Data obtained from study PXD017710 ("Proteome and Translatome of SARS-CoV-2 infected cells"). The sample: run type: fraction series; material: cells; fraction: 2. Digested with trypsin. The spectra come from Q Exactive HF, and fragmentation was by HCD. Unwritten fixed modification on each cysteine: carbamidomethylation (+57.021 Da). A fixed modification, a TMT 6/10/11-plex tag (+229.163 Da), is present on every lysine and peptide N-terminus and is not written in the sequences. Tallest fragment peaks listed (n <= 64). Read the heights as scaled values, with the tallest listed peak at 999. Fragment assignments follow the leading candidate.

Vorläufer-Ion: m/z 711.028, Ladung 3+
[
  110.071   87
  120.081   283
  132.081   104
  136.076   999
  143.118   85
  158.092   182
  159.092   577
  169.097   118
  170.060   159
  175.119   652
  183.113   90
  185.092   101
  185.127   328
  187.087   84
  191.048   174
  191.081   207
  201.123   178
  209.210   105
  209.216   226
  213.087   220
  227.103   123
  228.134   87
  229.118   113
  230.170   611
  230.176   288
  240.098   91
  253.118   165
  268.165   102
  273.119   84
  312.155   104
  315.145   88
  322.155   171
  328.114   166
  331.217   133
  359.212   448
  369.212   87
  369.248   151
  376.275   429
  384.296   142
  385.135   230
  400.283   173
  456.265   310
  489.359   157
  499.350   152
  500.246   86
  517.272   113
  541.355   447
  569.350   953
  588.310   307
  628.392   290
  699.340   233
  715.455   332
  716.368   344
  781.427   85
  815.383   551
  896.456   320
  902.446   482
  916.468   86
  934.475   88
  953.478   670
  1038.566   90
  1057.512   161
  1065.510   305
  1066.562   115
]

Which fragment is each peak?
ion	m/z
imm Y	136.076
y(1)-NH3	158.092
imm W	159.092
y(1)	175.119
int PD-CO	185.092
int LD-CO	201.123
int PD	213.087
int NL	228.134
int LD	229.118
tag ion	230.170
y(2)-NH3	273.119
int WQ	315.145
int PDD	328.114
a(1)	331.217
b(1)	359.212
int PDDG	385.135
b(2)	456.265
y(4)-NH3	500.246
y(4)	517.272
a(3)	541.355
b(3)	569.350
y(5)	588.310
y(6)-NH3	699.340
y(6)	716.368
b(5)	781.427
b(6)	896.456
y(7)	902.446
b(7)	953.478
a(8)	1038.566
y(8)	1065.510
b(8)	1066.562

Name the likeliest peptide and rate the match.
EPIPDDGIYWQANLDR
Match confidence: 0.99